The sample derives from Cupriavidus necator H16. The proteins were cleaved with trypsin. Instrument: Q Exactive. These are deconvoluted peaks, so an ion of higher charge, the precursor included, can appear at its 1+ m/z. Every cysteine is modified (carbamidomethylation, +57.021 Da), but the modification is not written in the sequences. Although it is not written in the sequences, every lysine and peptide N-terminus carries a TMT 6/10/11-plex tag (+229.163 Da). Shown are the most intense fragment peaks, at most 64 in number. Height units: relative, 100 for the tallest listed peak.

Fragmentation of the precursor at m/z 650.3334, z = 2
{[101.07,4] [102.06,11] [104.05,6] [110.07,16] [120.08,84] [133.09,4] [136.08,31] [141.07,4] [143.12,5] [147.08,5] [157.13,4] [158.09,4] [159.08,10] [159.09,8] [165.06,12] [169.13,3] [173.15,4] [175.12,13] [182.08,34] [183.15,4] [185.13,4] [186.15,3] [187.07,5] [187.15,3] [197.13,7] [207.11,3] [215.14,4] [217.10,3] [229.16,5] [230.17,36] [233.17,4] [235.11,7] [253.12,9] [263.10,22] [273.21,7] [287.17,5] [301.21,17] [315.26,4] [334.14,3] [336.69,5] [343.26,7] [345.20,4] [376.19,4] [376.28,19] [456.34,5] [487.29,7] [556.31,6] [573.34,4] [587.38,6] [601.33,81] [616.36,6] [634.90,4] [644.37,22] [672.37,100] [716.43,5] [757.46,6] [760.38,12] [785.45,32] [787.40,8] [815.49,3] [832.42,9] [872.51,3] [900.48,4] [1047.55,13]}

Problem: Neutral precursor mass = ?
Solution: Neutral mass: 1298.652 Da; formula: (m/z − 1.00728) × 2.

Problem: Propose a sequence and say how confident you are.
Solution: AWNALFDAY
Certainty: 0.99

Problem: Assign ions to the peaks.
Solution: y1 (182.08); y2 (253.12); b1 (301.21); b2 (487.29); b3 (601.33); b4 (672.37); b5 (785.45); b7 (1047.55); y2-H2O (235.11); a1 (273.21); a3 (573.34); a4 (644.37); a5 (757.46); int AL-CO (157.13); int DA-CO (159.08); int AL (185.13); int DA (187.07); int FD (263.10); int FDA (334.14); int LFD (376.19); immonium F (120.08); immonium Y (136.08); immonium W (159.09); cleaved tag (230.17)